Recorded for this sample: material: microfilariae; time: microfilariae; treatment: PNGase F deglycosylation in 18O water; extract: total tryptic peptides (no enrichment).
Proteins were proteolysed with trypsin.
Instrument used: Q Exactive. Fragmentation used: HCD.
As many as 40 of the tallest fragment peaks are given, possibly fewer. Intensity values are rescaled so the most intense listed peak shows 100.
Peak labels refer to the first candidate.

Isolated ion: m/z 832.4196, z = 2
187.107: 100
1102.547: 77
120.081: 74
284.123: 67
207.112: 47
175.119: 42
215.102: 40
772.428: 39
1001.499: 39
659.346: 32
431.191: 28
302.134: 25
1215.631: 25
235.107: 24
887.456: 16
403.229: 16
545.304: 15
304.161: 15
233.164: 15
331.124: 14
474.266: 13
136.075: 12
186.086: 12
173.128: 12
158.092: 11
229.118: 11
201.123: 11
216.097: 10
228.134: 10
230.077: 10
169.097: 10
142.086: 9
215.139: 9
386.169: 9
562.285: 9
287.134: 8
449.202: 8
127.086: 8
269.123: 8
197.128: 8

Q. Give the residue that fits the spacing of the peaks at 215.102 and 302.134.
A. The gap is 87.032, which matches serine (S), residue mass 87.032.

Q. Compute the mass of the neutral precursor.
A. 1662.825 Da, obtained as 2 × (m/z − 1.00728).

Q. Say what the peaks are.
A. {"175.119": "y1", "304.161": "y2", "403.229": "y3", "474.266": "y4", "545.304": "y5", "659.346": "y6", "772.428": "y7", "887.456": "y8", "1001.499": "y9", "1102.547": "y10", "1215.631": "y11", "215.102": "b2", "302.134": "b3", "449.202": "b4", "562.285": "b5", "158.092": "y1-NH3", "287.134": "y2-NH3", "284.123": "b3-H2O", "431.191": "b4-H2O", "187.107": "a2", "186.086": "int NA", "197.128": "int LT-H2O", "201.123": "int DI-CO", "207.112": "int SF-CO", "215.139": "int LT", "216.097": "int TN", "228.134": "int IN", "229.118": "int DI", "230.077": "int ND", "235.107": "int SF", "331.124": "int TND", "120.081": "Imm-F"}

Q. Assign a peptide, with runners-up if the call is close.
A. DVSFLTNDINAAVER
Confidence in the match: high